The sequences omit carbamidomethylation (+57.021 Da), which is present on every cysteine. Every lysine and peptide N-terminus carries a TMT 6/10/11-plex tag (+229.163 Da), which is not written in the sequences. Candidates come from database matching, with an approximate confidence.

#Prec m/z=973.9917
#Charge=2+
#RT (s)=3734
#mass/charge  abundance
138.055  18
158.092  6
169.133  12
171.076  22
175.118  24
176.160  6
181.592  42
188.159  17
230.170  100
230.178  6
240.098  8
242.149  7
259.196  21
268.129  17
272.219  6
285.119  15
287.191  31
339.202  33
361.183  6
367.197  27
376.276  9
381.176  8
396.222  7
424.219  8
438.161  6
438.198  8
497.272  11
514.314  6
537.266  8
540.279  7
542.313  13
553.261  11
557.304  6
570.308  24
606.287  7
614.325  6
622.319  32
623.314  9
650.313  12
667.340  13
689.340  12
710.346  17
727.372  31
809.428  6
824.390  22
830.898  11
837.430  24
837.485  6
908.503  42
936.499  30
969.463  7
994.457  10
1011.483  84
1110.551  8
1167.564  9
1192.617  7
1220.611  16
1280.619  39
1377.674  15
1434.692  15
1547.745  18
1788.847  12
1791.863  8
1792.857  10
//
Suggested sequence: GP(+15.99)P(+15.99)GPP(+15.99)GVP(+15.99)GNP(+15.99)GPVGER
Estimated confidence: more likely than not
Also possible: nothing close
Interpreted peaks: y1-NH3 158.092, int P(+15.99)G 171.076, y1 175.118, intact tag 230.170, a1 259.196, int P(+15.99)GP 268.129, int P(+15.99)GN 285.119, b1 287.191, y3 361.183, int PP(+15.99)GV 367.197, int P(+15.99)P(+15.99)GP 381.176, int P(+15.99)GPVG 424.219, int P(+15.99)GPP(+15.99)G 438.198, int P(+15.99)GPP(+15.99)GV 537.266, y5-NH3 540.279, a4 542.313, int P(+15.99)GPVGE 553.261, y5 557.304, b4 570.308, y6 614.325, y14 2+ 689.340, y7-NH3 710.346, y7 727.372, y8-NH3 824.390, y17 2+ 830.898, b7 837.430, a8 908.503, b8 936.499, y10-NH3 994.457, y10 1011.483, y11 1110.551, y12 1167.564, a11 1192.617, b11 1220.611, y13 1280.619, y14 1377.674, y15 1434.692, y16 1547.745

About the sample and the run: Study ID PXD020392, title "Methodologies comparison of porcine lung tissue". The sample derives from Sus scrofa domesticus. Lung proteins extracted by boiling in SDS/NP-40 lysis buffer, BCA and in-gel quantitation, TMT 11-plex labelling, peptide fractionation, Orbitrap LC-MS with MS2, SPS-MS3 or RTS-MS3 acquisition. Experimental condition: material: lung tissue; tmt mix: control and hydrogen sulfide inhalation lung samples; fraction: fraction 4. The proteins were cleaved with trypsin. Precursors were fragmented using HCD; instrument: Orbitrap Fusion Lumos.